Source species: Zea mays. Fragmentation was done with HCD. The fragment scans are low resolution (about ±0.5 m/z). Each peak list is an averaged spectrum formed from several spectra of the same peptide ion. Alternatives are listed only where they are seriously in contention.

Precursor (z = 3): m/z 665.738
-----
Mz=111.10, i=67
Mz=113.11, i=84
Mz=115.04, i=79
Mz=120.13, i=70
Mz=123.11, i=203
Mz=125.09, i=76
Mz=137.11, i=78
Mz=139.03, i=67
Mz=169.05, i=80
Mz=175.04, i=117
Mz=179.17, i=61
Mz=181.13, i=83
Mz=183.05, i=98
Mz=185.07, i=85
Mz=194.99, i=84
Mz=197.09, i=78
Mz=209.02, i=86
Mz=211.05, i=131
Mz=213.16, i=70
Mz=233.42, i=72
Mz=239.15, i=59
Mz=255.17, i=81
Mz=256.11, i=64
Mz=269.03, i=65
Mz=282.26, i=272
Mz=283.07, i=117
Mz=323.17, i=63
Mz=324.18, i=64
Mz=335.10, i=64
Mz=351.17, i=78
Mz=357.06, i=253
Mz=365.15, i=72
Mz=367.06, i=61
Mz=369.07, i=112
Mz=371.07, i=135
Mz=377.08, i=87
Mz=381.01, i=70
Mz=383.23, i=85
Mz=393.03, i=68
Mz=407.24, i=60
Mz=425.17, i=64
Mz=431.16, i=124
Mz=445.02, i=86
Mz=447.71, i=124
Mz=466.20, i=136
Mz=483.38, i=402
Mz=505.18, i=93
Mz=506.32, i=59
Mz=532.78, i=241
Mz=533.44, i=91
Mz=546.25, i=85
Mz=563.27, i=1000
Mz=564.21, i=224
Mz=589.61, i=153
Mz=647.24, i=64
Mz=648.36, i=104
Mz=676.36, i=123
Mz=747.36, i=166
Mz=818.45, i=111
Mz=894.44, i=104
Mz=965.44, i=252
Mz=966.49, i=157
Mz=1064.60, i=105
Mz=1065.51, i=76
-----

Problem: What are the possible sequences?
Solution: PLLTVAAVEAVIAAIPPPPR (almost certain)

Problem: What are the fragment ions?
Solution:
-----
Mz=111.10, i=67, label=unknown
Mz=113.11, i=84, label=unknown
Mz=115.04, i=79, label=unknown
Mz=120.13, i=70, label=unknown
Mz=123.11, i=203, label=unknown
Mz=125.09, i=76, label=unknown
Mz=137.11, i=78, label=unknown
Mz=139.03, i=67, label=unknown
Mz=169.05, i=80, label=unknown
Mz=175.04, i=117, label=y1
Mz=179.17, i=61, label=unknown
Mz=181.13, i=83, label=unknown
Mz=183.05, i=98, label=a2
Mz=185.07, i=85, label=y3^2+
Mz=194.99, i=84, label=unknown
Mz=197.09, i=78, label=unknown
Mz=209.02, i=86, label=unknown
Mz=211.05, i=131, label=b2
Mz=213.16, i=70, label=unknown
Mz=233.42, i=72, label=unknown
Mz=239.15, i=59, label=unknown
Mz=255.17, i=81, label=y2-NH3
Mz=256.11, i=64, label=unknown
Mz=269.03, i=65, label=unknown
Mz=282.26, i=272, label=y5^2+
Mz=283.07, i=117, label=unknown
Mz=323.17, i=63, label=unknown
Mz=324.18, i=64, label=b3
Mz=335.10, i=64, label=unknown
Mz=351.17, i=78, label=y3-H2O
Mz=357.06, i=253, label=unknown
Mz=365.15, i=72, label=unknown
Mz=367.06, i=61, label=unknown
Mz=369.07, i=112, label=y3
Mz=371.07, i=135, label=unknown
Mz=377.08, i=87, label=unknown
Mz=381.01, i=70, label=unknown
Mz=383.23, i=85, label=unknown
Mz=393.03, i=68, label=unknown
Mz=407.24, i=60, label=b4-H2O
Mz=425.17, i=64, label=b4
Mz=431.16, i=124, label=unknown
Mz=445.02, i=86, label=unknown
Mz=447.71, i=124, label=b9^2+
Mz=466.20, i=136, label=y4
Mz=483.38, i=402, label=b10^2+
Mz=505.18, i=93, label=unknown
Mz=506.32, i=59, label=unknown
Mz=532.78, i=241, label=b11^2+
Mz=533.44, i=91, label=unknown
Mz=546.25, i=85, label=y5-NH3
Mz=563.27, i=1000, label=y5
Mz=564.21, i=224, label=y5 13C
Mz=589.61, i=153, label=b12^2+
Mz=647.24, i=64, label=unknown
Mz=648.36, i=104, label=b7-H2O
Mz=676.36, i=123, label=y6
Mz=747.36, i=166, label=y7
Mz=818.45, i=111, label=y8
Mz=894.44, i=104, label=b9
Mz=965.44, i=252, label=b10
Mz=966.49, i=157, label=b10 13C
Mz=1064.60, i=105, label=b11
Mz=1065.51, i=76, label=b11 13C
-----

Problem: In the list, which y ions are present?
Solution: y1, y3, y4, y5, y6, y7 and y8.